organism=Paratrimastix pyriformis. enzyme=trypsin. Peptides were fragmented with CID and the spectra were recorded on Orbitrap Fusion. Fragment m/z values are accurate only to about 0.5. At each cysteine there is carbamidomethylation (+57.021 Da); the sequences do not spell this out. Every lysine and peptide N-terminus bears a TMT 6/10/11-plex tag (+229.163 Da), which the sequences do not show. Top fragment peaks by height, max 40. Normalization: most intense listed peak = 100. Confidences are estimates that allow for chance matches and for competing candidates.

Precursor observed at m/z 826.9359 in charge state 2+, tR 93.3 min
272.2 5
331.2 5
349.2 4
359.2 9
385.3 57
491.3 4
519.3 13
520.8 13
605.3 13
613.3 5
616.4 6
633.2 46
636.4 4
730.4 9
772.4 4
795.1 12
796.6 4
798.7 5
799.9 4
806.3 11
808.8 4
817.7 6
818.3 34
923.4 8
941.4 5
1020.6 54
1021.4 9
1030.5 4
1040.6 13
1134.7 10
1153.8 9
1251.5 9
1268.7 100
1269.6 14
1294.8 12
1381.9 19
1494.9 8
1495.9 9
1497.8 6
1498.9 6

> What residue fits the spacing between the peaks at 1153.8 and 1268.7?
Peak-to-peak difference 114.9; matches aspartate (D), residue mass 115.0.

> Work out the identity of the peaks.
mz,ion
272.2,y2
385.3,y3
613.3,y5
1020.6,y9
1134.7,y10
1294.8,y11
359.2,b1
519.3,b2
633.2,b3
730.4,b4
941.4,b6
1040.6,b7
1153.8,b8
1268.7,b9
1381.9,b10
616.4,b3-17
923.4,b6-18
1251.5,b9-17
331.2,a1
491.3,a2
605.3,a3
818.3,precursor-18^2+
1021.4,y9 13C
1269.6,b9 13C

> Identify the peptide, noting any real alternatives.
ECNPPNVIDIPR - 0.99

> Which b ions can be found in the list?
b1, b2, b3, b4, b6, b7, b8, b9 and b10.

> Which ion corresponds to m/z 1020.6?
The ion y9 gives the peak at m/z 1020.6; it corresponds to the last 9 residues (PPNVIDIPR), charge 1+.

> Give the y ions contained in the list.
y2, y3, y5, y9, y10 and y11.

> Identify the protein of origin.
Uncharacterized protein (PAPYR_10341, A0ABQ8UB35), residues 423 to 434.